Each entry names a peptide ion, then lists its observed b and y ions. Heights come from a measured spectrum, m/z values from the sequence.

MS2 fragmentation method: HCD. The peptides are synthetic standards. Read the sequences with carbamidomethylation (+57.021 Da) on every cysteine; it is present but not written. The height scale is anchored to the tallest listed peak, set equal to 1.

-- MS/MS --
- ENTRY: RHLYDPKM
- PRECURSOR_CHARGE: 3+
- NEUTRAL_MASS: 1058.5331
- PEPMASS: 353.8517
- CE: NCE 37
# MZ	Rel. Int.	annotation
294.1673	1.000	b2+
407.2514	0.580	b3+
278.1533	0.280	y2+
685.3416	0.280	b5+
375.2061	0.200	y3+
150.0583	0.190	y1+
147.5873	0.180	b2++
343.1745	0.100	b5++
570.3147	0.090	b4+
204.1293	0.060	b3++
285.6610	0.010	b4++

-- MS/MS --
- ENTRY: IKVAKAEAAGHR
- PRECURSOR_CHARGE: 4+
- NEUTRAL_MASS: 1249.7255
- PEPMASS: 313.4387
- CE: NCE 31
# MZ	Rel. Int.	annotation
369.1993	1.000	y3+
711.3533	0.920	y7+
511.2736	0.850	y5+
440.2365	0.840	y4+
175.1190	0.650	y1+
640.3162	0.520	y6+
420.2278	0.360	y8++
455.7463	0.340	y9++
312.1779	0.220	y2+
220.6219	0.180	y4++
156.5926	0.170	y2++
185.1033	0.170	y3++
505.2805	0.120	y10++
256.1404	0.100	y5++
271.1727	0.080	b8+++
356.1803	0.080	y7++
242.1863	0.070	b2+
839.4482	0.070	y8+
304.1666	0.060	y9+++
337.1894	0.050	y10+++
280.4876	0.040	y8+++
341.2547	0.040	b3+
320.6617	0.030	y6++
379.8878	0.030	y11+++
910.4854	0.010	y9+

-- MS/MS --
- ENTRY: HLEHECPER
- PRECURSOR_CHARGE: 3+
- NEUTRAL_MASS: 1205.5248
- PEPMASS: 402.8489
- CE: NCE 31
# MZ	Rel. Int.	annotation
401.2143	1.000	y3+
561.2449	0.590	y4+
175.1190	0.380	y1+
690.2875	0.380	y5+
259.1295	0.340	b4++
251.1503	0.290	b2+
414.1769	0.290	y6++
380.1928	0.280	b3+
517.2518	0.210	b4+
323.6508	0.200	b5++
403.6661	0.120	b6++
646.2944	0.110	b5+
201.1108	0.100	y3++
535.2402	0.100	y8++
304.1616	0.080	y2+
827.3464	0.070	y6+
478.6982	0.040	y7++
281.1261	0.030	y4++
806.3250	0.020	b6+

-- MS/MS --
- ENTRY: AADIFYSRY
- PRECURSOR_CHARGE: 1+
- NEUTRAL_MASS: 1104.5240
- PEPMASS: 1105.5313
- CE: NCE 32
# MZ	Rel. Int.	annotation
848.4301	1.000	y6+
258.1085	0.320	b3+
371.1925	0.220	b4+
518.2609	0.140	b5+
924.4574	0.140	b8+
425.2143	0.070	y3+
588.2776	0.060	y4+
735.3461	0.060	y5+
963.4570	0.060	y7+
338.1823	0.040	y2+
143.0815	0.030	b2+
681.3243	0.030	b6+
768.3563	0.020	b7+

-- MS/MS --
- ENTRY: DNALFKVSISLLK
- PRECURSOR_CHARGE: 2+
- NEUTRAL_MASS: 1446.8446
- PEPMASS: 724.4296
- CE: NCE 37
# MZ	Rel. Int.	annotation
301.1143	1.000	b3+
230.0771	0.860	b2+
147.1128	0.300	y1+
1034.6609	0.290	y9+
759.4974	0.270	y7+
260.1969	0.240	y2+
887.5924	0.240	y8+
660.4291	0.230	y6+
414.1983	0.200	b4+
460.3130	0.180	y4+
788.4301	0.120	b7+
561.2667	0.090	b5+
1147.7449	0.080	y10+
373.2809	0.060	y3+
573.3970	0.060	y5+
875.4622	0.060	b8+
609.8947	0.040	y11++
1075.5782	0.040	b10+
444.2999	0.020	y8++
517.8340	0.020	y9++
574.3761	0.020	y10++
666.9161	0.020	y12++
988.5462	0.010	b9+

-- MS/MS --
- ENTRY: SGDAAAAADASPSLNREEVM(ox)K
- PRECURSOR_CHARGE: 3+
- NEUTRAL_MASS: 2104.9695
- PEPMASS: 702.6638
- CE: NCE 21
# MZ	Rel. Int.	annotation
852.9147	1.000	y16++
817.3961	0.870	y15++
781.8776	0.640	y14++
888.4332	0.470	y17++
746.3590	0.300	y13++
402.1619	0.290	b5+
473.1991	0.220	b6+
260.0877	0.170	b3+
331.1248	0.160	b4+
544.2361	0.140	b7+
688.8456	0.120	y12++
923.9518	0.120	y18++
653.3270	0.080	y11++
615.2733	0.070	b8+
609.8110	0.040	y10++
981.4653	0.040	y19++
145.0608	0.030	b2+
730.3002	0.020	b9+
801.3373	0.020	b10+

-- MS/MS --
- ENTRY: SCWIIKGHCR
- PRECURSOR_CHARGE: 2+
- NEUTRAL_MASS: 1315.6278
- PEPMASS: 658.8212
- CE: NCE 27
# MZ	Rel. Int.	annotation
529.2300	1.000	y4+
770.4090	0.970	y6+
657.3250	0.870	y5+
434.1493	0.780	b3+
535.2899	0.740	y8++
248.0699	0.620	b2+
547.2333	0.550	b4+
883.4930	0.470	y7+
1069.5724	0.300	y8+
175.1190	0.130	y1+
660.3174	0.130	b5+
335.1496	0.120	y2+
442.2502	0.110	y7++
472.2085	0.100	y3+
615.3052	0.100	y9++
1142.5234	0.050	b9+

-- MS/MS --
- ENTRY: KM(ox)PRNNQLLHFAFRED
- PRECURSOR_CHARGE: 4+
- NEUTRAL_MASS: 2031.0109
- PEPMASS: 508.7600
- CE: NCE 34
# MZ	Rel. Int.	annotation
637.2940	1.000	y5+
586.3008	0.917	y14+++
784.3624	0.791	y6+
461.2143	0.708	y7++
566.2569	0.500	y4+
499.7636	0.444	b8++
556.3057	0.375	b9++
134.0448	0.292	y1+
443.2216	0.278	b7++
635.3126	0.278	y15+++
624.8351	0.208	b10++
416.8925	0.194	b10+++
921.4213	0.167	y7+
392.6848	0.111	y6++
177.1020	0.097	b4+++
276.1376	0.097	b2+
419.1885	0.083	y3+
517.7563	0.083	y8++
373.1904	0.056	b3+
529.2915	0.042	b4+
574.2984	0.042	y9++
1034.5054	0.042	y8+
465.9153	0.028	b11+++
489.5944	0.028	b12+++
885.4360	0.028	b7+
807.4221	0.014	b13++
998.5200	0.014	b8+
1111.6041	0.014	b9+

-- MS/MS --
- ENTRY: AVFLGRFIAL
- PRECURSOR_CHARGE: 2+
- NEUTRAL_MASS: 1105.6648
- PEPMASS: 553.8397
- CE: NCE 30
# MZ	Rel. Int.	annotation
936.5665	1.000	y8+
676.4141	0.980	y6+
789.4981	0.550	y7+
171.1128	0.490	b2+
203.1390	0.390	y2+
318.1812	0.380	b3+
904.5403	0.320	b8+
132.1019	0.290	y1+
975.5775	0.170	b9+
791.4563	0.160	b7+
468.7869	0.100	y8++
619.3926	0.040	y5+
644.3879	0.040	b6+
431.2653	0.030	b4+
322.6976	0.020	b6++
395.2527	0.020	y7++
452.7738	0.010	b8++

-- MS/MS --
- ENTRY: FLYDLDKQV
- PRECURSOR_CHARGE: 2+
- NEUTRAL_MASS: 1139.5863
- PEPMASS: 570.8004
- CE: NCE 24
# MZ	Rel. Int.	annotation
880.4411	1.000	y7+
261.1598	0.600	b2+
717.3777	0.250	y6+
1023.5146	0.140	b8+
602.3508	0.110	y5+
489.2667	0.100	y4+
895.4560	0.100	b7+
440.7242	0.090	y7++
512.2609	0.090	b8++
118.0863	0.080	y1+
993.5251	0.070	y8+
424.2231	0.060	b3+
539.2500	0.060	b4+
246.1448	0.050	y2+
374.2398	0.050	y3+
652.3341	0.050	b5+
767.3610	0.050	b6+
497.2662	0.020	y8++